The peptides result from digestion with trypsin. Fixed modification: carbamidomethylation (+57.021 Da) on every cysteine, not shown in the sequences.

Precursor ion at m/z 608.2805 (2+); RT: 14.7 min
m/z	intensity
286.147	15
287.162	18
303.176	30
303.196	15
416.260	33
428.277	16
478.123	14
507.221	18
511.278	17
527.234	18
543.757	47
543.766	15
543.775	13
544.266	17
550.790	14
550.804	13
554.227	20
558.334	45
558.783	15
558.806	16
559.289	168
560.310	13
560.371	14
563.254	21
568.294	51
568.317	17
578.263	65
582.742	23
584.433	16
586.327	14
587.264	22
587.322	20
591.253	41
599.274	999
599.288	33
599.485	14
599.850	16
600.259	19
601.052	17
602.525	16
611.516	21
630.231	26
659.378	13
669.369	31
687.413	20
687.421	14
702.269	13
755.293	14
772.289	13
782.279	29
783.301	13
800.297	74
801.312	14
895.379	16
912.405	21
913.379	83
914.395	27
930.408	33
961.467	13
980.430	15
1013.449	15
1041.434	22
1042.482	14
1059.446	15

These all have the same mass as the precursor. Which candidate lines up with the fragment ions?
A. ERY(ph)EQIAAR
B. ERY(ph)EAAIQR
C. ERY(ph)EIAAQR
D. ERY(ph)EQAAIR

ERY(ph)EAAIQR, option B.

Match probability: 0.99
Assignments:
286.147: b2
303.176: y2
416.260: y3
543.757: y8^2
558.334: y5
559.289: precursor-H3PO4^2
599.274: precursor-H2O^2
669.369: y6-H2O
782.279: b6-H2O
800.297: b6
895.379: b7-H2O
912.405: y7-H2O
913.379: b7
930.408: y7
1013.449: a8
1041.434: b8